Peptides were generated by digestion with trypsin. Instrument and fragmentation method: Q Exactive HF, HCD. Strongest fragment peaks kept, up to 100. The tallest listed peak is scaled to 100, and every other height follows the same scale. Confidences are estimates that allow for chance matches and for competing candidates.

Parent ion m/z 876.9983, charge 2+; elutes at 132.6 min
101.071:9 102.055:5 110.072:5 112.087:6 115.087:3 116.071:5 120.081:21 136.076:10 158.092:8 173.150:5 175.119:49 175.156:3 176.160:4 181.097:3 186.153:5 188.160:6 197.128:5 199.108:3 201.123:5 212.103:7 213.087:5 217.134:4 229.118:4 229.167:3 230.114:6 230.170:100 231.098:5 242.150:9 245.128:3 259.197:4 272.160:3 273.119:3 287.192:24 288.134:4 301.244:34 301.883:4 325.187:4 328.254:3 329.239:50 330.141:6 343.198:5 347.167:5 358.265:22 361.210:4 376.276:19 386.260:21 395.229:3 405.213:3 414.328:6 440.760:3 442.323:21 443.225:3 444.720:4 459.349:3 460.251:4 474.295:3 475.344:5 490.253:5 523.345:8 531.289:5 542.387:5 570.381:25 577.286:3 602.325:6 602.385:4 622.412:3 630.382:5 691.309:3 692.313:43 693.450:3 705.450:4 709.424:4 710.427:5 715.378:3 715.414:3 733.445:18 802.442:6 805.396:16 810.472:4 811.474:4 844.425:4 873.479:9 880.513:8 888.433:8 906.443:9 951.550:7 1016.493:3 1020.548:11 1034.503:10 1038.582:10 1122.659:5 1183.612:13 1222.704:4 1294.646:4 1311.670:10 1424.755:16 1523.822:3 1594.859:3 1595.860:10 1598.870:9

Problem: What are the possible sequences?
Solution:
- [TMT6plex]-VIQYFASIAAIGDR | 0.99

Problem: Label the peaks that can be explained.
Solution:
175.119 y1+
347.167 y3+
460.251 y4+
531.289 y5+
602.325 y6+
715.414 y7+
802.442 y8+
873.479 y9+
1020.548 y10+
1183.612 y11+
1311.670 y12+
1424.755 y13+
329.239 b1+
442.323 b2+
570.381 b3+
733.445 b4+
880.513 b5+
951.550 b6+
1038.582 b7+
1222.704 b9+
158.092 y1-NH3+
273.119 y2-NH3+
330.141 y3-NH3+
443.225 y4-NH3+
1294.646 y12-NH3+
301.244 a1+
414.328 a2+
542.387 a3+
705.450 a4+
201.123 internal SI
242.150 internal IQ
272.160 internal ASI
343.198 internal ASIA
405.213 internal IQY
101.071 imm Q
112.087 imm R-NH3
120.081 imm F
136.076 imm Y
230.170 cleaved tag

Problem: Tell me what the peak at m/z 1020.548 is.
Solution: The signal at m/z 1020.548 is annotated y10+: the last 10 residues (FASIAAIGDR), charge 1+.

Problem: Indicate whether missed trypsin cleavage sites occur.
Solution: No missed cleavages.

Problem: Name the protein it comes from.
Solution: Myosin-6 (Myh6, Q02566), residues 191 to 204.